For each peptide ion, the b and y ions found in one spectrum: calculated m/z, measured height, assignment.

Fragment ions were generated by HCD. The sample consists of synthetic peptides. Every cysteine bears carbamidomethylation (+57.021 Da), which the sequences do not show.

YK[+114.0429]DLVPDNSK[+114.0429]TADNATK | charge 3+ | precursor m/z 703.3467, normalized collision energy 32
* 720.352 -> 100 <y7>
* 688.326 -> 92 <y12++>
* 733.388 -> 78 <b5>
* 619.305 -> 37 <y6>
* 634.320 -> 26 <b4>
* 136.074 -> 24 <imm(Y)>
* 433.241 -> 23 <y4>
* 1375.645 -> 23 <y12>
* 248.160 -> 21 <y2>
* 521.235 -> 21 <b3>
* 962.490 -> 20 <y8>
* 406.208 -> 16 <b2>
* 147.113 -> 15 <y1>
* 548.267 -> 15 <y5>
* 1049.522 -> 14 <y9>
* 737.860 -> 9 <y13++>
* 319.198 -> 8 <y3>
* 525.265 -> 8 <y9++>
* 1163.565 -> 8 <y10>
* 1278.592 -> 8 <y11>
* 1146.543 -> 7 <b9>
* 481.749 -> 6 <y8++>
* 582.286 -> 6 <y10++>
* 945.468 -> 5 <b7>
* 639.800 -> 4 <y11++>
* 530.259 -> 3 <b8++>
* 573.775 -> 2 <b9++>
* 1059.510 -> 2 <b8>

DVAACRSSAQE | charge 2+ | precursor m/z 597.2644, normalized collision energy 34
* 215.103 -> 100 <b2>
* 979.426 -> 75 <y9>
* 908.389 -> 48 <y8>
* 286.140 -> 47 <b3>
* 837.352 -> 42 <y7>
* 918.410 -> 35 <b9>
* 148.060 -> 30 <y1>
* 276.119 -> 16 <y2>
* 847.373 -> 13 <b8>
* 490.217 -> 11 <y9++>
* 1046.468 -> 10 <b10>
* 677.321 -> 9 <y6>
* 760.341 -> 9 <b7>
* 357.177 -> 8 <b4>
* 673.309 -> 5 <b6>
* 454.698 -> 4 <y8++>
* 347.156 -> 3 <y3>
* 523.738 -> 3 <b10++>
* 539.751 -> 3 <y10++>
* 434.188 -> 2 <y4>

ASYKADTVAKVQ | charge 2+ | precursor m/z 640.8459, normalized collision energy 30
* 567.811 -> 100 <b11++>
* 147.076 -> 98 <y1>
* 246.145 -> 76 <y2>
* 831.457 -> 70 <y8>
* 907.452 -> 64 <b9>
* 480.280 -> 56 <y9++>
* 445.277 -> 40 <y4>
* 561.811 -> 38 <y10++>
* 374.240 -> 35 <y3>
* 760.420 -> 34 <y7>
* 836.415 -> 34 <b8>
* 1035.547 -> 30 <b10>
* 521.272 -> 27 <b5>
* 518.277 -> 24 <b10++>
* 636.299 -> 23 <b6>
* 1134.615 -> 17 <b11>
* 645.393 -> 16 <y6>
* 959.552 -> 15 <y9>
* 450.235 -> 12 <b4>
* 737.346 -> 11 <b7>
* 544.345 -> 10 <y5>
* 159.076 -> 8 <b2>
* 322.140 -> 7 <b3>

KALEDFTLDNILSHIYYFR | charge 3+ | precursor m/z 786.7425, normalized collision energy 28
* 985.489 -> 100 <y7>
* 648.314 -> 78 <y4>
* 1098.573 -> 67 <y8>
* 761.398 -> 56 <y5>
* 449.732 -> 44 <y6++>
* 663.354 -> 44 <y10++>
* 898.457 -> 44 <y6>
* 1080.044 -> 44 <y17++>
* 1115.563 -> 44 <y18++>
* 1147.563 -> 44 <b10>
* 493.248 -> 33 <y7++>
* 549.790 -> 33 <y8++>
* 901.467 -> 33 <y14++>
* 958.981 -> 33 <y15++>
* 1023.502 -> 33 <y16++>
* 1033.520 -> 33 <b9>
* 200.139 -> 22 <b2>
* 313.223 -> 22 <b3>
* 442.266 -> 22 <b4>
* 485.251 -> 22 <y3>
* 557.293 -> 22 <b5>
* 574.285 -> 22 <b10++>
* 630.827 -> 22 <b11++>
* 777.409 -> 22 <y12++>
* 799.415 -> 22 <b14++>
* 827.933 -> 22 <y13++>
* 855.957 -> 22 <b15++>
* 1260.647 -> 22 <b11>
* 175.119 -> 11 <y1>
* 704.361 -> 11 <b6>
* 720.867 -> 11 <y11++>
* 805.409 -> 11 <b7>
* 918.493 -> 11 <b8>

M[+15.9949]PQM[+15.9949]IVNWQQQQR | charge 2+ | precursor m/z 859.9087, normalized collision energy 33
* 987.476 -> 100 <y7>
* 1086.544 -> 74 <y8>
* 687.353 -> 41 <y5>
* 873.433 -> 41 <y6>
* 1199.628 -> 40 <y9>
* 559.295 -> 35 <y4>
* 373.154 -> 33 <b3>
* 175.119 -> 21 <y1>
* 431.236 -> 19 <y3>
* 303.178 -> 17 <y2>
* 520.189 -> 14 <b4>
* 245.095 -> 13 <b2>
* 1346.663 -> 12 <y10>
* 786.391 -> 7 <y12++>
* 633.273 -> 6 <b5>
* 732.342 -> 4 <b6>
* 1474.722 -> 4 <y11>
* 737.865 -> 2 <y11++>
* 1160.523 -> 1 <b9>

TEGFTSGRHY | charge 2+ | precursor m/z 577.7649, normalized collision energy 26
* 924.432 -> 100 <y8>
* 720.342 -> 70 <y6>
* 462.720 -> 54 <y8++>
* 231.098 -> 45 <b2>
* 619.295 -> 31 <y5>
* 288.119 -> 25 <b3>
* 487.228 -> 17 <b9++>
* 527.241 -> 17 <y9++>
* 532.263 -> 14 <y4>
* 867.411 -> 14 <y7>
* 836.390 -> 10 <b8>
* 435.187 -> 8 <b4>
* 182.081 -> 6 <y1>
* 319.140 -> 5 <y2>
* 973.449 -> 5 <b9>
* 434.209 -> 4 <y7++>
* 360.675 -> 3 <y6++>
* 536.235 -> 3 <b5>
* 1053.475 -> 3 <y9>

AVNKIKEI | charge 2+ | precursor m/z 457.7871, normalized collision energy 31
* 744.461 -> 100 <y6>
* 389.239 -> 63 <y3>
* 171.113 -> 62 <b2>
* 526.335 -> 49 <b5>
* 372.734 -> 36 <y6++>
* 502.324 -> 36 <y4>
* 630.419 -> 32 <y5>
* 132.102 -> 28 <y1>
* 392.240 -> 27 <b7++>
* 422.269 -> 25 <y7++>
* 413.251 -> 18 <b4>
* 285.156 -> 16 <b3>
* 783.472 -> 13 <b7>
* 843.530 -> 8 <y7>
* 261.145 -> 7 <y2>
* 654.430 -> 6 <b6>
* 315.713 -> 3 <y5++>

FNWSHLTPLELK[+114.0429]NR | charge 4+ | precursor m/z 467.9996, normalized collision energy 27
* 531.300 -> 100 <y3>
* 289.162 -> 59 <y2>
* 644.384 -> 59 <y4>
* 773.426 -> 43 <y5>
* 262.119 -> 24 <b2>
* 492.285 -> 23 <y7++>
* 322.696 -> 22 <y4++>
* 886.421 -> 22 <b7>
* 536.627 -> 18 <y12+++>
* 443.714 -> 16 <b7++>
* 175.119 -> 13 <y1>
* 492.240 -> 13 <b8++>
* 1096.557 -> 11 <b9>
* 266.154 -> 10 <y3++>
* 548.782 -> 9 <b9++>
* 574.641 -> 9 <y13+++>
* 613.304 -> 8 <b10++>
* 983.563 -> 7 <y7>
* 711.397 -> 6 <y11++>
* 785.373 -> 6 <b6>
* 1225.600 -> 6 <b10>
* 542.809 -> 5 <y8++>